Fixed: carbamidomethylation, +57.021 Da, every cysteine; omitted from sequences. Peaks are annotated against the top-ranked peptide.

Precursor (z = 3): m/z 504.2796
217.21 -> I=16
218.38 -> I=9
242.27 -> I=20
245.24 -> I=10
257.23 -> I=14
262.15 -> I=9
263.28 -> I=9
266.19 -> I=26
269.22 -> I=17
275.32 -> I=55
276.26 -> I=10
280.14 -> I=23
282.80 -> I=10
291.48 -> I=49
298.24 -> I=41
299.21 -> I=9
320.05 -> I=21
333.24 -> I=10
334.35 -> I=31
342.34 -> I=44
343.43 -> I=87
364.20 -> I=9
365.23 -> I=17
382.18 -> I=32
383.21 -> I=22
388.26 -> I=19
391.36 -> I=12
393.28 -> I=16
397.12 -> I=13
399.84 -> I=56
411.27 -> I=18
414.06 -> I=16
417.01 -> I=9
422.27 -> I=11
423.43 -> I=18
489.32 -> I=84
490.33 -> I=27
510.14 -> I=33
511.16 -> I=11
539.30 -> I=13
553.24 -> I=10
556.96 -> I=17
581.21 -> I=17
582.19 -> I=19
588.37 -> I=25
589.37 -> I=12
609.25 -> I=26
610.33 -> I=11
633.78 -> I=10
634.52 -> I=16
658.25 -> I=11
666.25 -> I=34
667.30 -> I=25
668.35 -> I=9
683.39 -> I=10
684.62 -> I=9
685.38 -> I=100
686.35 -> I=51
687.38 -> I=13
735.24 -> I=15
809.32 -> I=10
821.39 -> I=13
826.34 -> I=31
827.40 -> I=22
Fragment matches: [(245.24, "y4^2 or b2"), (275.32, "y2"), (343.43, "y6^2"), (382.18, "b3"), (388.26, "y3"), (423.43, "y7^2"), (489.32, "y4"), (490.33, "y4 13C"), (510.14, "b4"), (511.16, "b4 13C"), (588.37, "y5"), (589.37, "y5 13C"), (609.25, "b5"), (610.33, "b5 13C"), (633.78, "y11^2"), (666.25, "b6"), (685.38, "y6"), (686.35, "y6 13C"), (826.34, "b7")]
Peptide call: LMHQVGCPVTIKK
Assignment confidence: very strong
Competing matches: nothing close
Modified residues: only the fixed ones | Chemical formula: C66H115N19O17S2 | Calculated mass: 1509.8160 Da | Precursor mass error: +0.7 ppm | Bonds covered: 10 of 12 | Protein match: Homoserine dehydrogenase (hom, P19582) | Location: 29-41 | Protein's organism: Bacillus subtilis | Stretches of unproven order: L1-M2

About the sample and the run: The sample is from Bacillus subtilis subsp. subtilis NCIB 3610 = ATCC 6051 = DSM 10. Time-resolved study of metabolic remodeling during pellicle biofilm development in Bacillus subtilis, combining metabolomics, transcriptomics and proteomics. Biofilm cells were sampled at time points from 8 to 32 hours of growth; these runs are proteomic analyses of late biofilm time points. The sample: strain: NCIB 3610; material: pellicle biofilm cells; time: 32 h. Protease for the digest: trypsin. Tandem mass spectra were obtained by HCD. Fragment m/z values are accurate only to about 0.5.